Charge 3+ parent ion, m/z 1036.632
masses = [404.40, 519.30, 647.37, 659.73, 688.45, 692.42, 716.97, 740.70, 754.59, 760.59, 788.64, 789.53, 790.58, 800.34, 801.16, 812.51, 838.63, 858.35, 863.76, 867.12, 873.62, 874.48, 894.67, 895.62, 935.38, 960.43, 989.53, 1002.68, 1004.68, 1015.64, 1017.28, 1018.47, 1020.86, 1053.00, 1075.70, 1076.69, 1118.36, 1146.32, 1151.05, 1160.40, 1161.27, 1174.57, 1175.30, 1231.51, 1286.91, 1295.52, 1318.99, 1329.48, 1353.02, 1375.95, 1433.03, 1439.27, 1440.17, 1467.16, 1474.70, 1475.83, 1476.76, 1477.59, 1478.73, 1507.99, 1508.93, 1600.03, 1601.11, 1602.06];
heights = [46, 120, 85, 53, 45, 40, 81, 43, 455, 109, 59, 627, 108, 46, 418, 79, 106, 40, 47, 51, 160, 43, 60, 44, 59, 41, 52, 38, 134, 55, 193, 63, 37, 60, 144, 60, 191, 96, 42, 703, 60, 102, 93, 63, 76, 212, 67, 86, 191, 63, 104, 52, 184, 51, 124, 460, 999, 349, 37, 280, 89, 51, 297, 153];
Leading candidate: [TMTpro]-VDQIIMAK[TMTpro]PAGGPK[TMTpro]PPSGK[TMTpro] (confidence 99%)
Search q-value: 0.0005
Measured neutral mass: 3106.874 Da
Order not fixed by the main ion series: P9-A10, P13-K14, P16-G18
Peaks accounted for:
mz,ion
1160.40,b14++
789.53,y5
754.59,b8++
801.16,y11++
1601.11,y11
1507.99,b8
1295.52,y17++
1017.28,y12++
1118.36,y14++
1353.02,y18++
873.62,b5
1602.06,y11 isotope
1075.70,b7
1004.68,b6
519.30,b2
760.59,b4
790.58,y5 isotope
838.63,b10++
1433.03,y9
1174.57,y15++
1508.93,b8 isotope
1329.48,b18++
647.37,b3
716.97,y9++
1318.99,y7
1231.51,y16++
1375.95,y8
1053.00,y13++
1076.69,b7 isotope
867.12,b11++
404.40,b1
688.45,y8++
874.48,b5 isotope
692.42,y4

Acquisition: The origin of the sample is Homo sapiens. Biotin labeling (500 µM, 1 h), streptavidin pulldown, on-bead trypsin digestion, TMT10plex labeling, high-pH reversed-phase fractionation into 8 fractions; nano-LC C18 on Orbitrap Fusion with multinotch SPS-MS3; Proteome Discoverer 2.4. Recorded for this sample: strain: HEK293A; material: cells; extract: streptavidin pulldown of biotinylated proteins; multiplexed conditions: Galphaq(Q209L)-TurboID, Galphaq(wild type)-TurboID, TurboID-CaaX control. Enzymatic digestion was performed using trypsin. Instrument = Orbitrap Fusion; fragmentation = CID. The fragment scans are low resolution (about ±0.5 m/z).